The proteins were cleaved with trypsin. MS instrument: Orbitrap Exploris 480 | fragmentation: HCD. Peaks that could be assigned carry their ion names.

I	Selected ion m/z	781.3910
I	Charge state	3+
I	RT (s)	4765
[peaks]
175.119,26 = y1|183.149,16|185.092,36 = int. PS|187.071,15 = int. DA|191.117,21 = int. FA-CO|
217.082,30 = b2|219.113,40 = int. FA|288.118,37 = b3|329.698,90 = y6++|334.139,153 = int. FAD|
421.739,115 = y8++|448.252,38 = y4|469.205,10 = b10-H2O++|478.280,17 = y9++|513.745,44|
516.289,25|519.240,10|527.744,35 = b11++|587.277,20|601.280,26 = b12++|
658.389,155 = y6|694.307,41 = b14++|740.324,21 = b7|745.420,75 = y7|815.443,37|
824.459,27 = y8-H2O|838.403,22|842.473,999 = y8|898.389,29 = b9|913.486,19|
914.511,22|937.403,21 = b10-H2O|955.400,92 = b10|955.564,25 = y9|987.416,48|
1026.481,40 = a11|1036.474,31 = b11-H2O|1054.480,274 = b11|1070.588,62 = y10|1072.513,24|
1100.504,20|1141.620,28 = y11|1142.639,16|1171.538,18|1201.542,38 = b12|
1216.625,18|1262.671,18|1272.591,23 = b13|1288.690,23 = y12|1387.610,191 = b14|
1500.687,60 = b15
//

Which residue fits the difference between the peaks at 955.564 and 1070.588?
That is a gap of 115.024, so it matches aspartate (D) (residue mass 115.027).

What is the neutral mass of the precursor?
M = (m/z − 1.00728) × 3 = 2341.151 Da.

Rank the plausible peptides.
1. TDAISHDGTGVFADLPSPLTATR | 99%

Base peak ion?
The signal at m/z 842.473 is annotated y8: the last 8 residues (PSPLTATR), charge 1+.